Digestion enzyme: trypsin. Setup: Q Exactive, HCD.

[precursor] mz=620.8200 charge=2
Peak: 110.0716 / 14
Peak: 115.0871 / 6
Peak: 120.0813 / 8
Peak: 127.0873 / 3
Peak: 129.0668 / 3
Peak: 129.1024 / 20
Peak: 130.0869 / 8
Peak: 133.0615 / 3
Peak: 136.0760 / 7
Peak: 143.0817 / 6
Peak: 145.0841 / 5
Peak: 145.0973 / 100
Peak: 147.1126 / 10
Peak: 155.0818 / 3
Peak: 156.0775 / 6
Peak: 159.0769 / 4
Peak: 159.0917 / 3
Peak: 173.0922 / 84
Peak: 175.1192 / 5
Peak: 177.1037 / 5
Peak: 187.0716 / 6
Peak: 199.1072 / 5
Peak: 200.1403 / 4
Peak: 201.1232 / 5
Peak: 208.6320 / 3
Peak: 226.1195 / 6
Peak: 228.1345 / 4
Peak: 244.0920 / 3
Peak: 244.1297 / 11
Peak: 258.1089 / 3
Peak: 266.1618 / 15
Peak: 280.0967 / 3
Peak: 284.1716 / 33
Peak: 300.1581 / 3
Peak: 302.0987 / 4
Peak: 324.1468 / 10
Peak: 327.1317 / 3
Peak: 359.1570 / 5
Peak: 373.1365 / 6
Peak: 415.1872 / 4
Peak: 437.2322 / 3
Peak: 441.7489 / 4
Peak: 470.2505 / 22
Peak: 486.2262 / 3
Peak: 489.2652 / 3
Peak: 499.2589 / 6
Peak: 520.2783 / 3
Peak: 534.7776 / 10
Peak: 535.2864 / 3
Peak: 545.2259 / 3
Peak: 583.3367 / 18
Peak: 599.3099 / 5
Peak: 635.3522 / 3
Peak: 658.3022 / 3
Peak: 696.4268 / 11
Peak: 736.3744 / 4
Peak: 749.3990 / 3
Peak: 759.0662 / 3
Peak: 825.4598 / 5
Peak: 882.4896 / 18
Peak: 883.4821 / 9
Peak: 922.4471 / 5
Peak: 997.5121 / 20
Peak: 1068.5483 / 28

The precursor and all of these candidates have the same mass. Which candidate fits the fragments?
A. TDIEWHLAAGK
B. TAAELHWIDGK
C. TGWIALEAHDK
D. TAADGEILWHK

The peptide is TAADGEILWHK (D).

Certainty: high
Labelled peaks: 145.0973 [a2], 173.0922 [b2], 284.1716 [y2], 1068.5483 [y9], 470.2505 [y3], 129.1024 [y1-H2O], 997.5121 [y8], 882.4896 [y7], 583.3367 [y4], 266.1618 [y2-H2O], 110.0716 [imm. H], 244.1297 [b3], 696.4268 [y5], 147.1126 [y1], 534.7776 [y9^2], 324.1468 [internal-WH], 130.0869 [y1-NH3], 187.0716 [internal-AD], 115.0871 [internal-AA-CO], 373.1365 [internal-ADGE], 143.0817 [internal-AA], 499.2589 [y8^2], 226.1195 [b3-H2O], 359.1570 [b4], 825.4598 [y6], 302.0987 [internal-DGE], 441.7489 [y7^2], 159.0769 [internal-AD-CO], 545.2259 [b6], 300.1581 [internal-GEI], 159.0917 [imm. W], 155.0818 [b2-H2O], 244.0920 [internal-ADG], 437.2322 [internal-LWH], 258.1089 [internal-AAD], 658.3022 [b7]